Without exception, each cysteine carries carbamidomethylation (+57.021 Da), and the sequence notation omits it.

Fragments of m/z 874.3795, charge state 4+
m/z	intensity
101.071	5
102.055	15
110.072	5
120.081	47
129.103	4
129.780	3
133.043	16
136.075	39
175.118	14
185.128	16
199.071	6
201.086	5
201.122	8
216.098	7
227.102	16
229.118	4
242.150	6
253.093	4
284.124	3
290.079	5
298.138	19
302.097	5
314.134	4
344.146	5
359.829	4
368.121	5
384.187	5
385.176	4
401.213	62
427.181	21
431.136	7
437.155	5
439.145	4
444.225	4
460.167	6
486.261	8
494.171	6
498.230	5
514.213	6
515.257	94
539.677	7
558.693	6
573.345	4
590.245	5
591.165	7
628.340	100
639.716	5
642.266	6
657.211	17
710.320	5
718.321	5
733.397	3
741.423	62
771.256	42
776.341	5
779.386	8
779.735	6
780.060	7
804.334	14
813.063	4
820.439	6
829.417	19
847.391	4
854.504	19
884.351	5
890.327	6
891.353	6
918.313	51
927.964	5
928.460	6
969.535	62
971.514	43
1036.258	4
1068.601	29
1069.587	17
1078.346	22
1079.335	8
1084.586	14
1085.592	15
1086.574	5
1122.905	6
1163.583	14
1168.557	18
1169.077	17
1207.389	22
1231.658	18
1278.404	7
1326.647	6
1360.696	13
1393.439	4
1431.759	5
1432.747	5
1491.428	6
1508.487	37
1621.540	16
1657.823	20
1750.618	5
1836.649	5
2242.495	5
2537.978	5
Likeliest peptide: HDDSSDNFCEADDIQSPEAEYVDLLLNPER with an M+1 precursor [probable]
Share of listed intensity explained: 73%
Organism: Homo sapiens
Measured neutral mass: 3493.489 Da (M+1 peak)
Marked peaks: 101.071 [immonium Q], 102.055 [immonium E], 110.072 [immonium H], 120.081 [immonium F], 133.043 [immonium C(cam)], 136.075 [immonium Y], 175.118 [y1+], 201.086 [int(EA)], 201.122 [int(DI-CO)], 216.098 [int(QS)], 227.102 [int(PE)], 229.118 [int(DI)], 242.150 [int(IQ)], 253.093 [b2+], 290.079 [int(CE)], 298.138 [int(PEA)], 302.097 [int(ADD)], 314.134 [int(SPE)], 344.146 [int(DDI)], 368.121 [b3+], 384.187 [y3-NH3+], 401.213 [y3+], 427.181 [int(PEAE)], 431.136 [int(EADD)], 498.230 [y4-NH3+], 515.257 [y4+], 539.677 [b9++], 590.245 [int(PEAEY)], 628.340 [y5+], 639.716 [b11++], 657.211 [b6+], 741.423 [y6+], 771.256 [b7+], 829.417 [y14++], 854.504 [y7+], 890.327 [a8+], 918.313 [b8+], 927.964 [y16-H2O++], 928.460 [y16-NH3++], 969.535 [y8+], 1068.601 [y9+], 1078.346 [b9+], 1122.905 [b20-H2O++], 1207.389 [b10+], 1231.658 [y10+], 1360.696 [y11+], 1393.439 [b12+], 1431.759 [y12+], 1508.487 [b13+], 1621.540 [b14+], 1657.823 [y14+], 1836.649 [b16+]

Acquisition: Species of origin: Homo sapiens. Sample details: fraction: 01. Digestion of the proteins employed trypsin. Peptide fragmentation: HCD.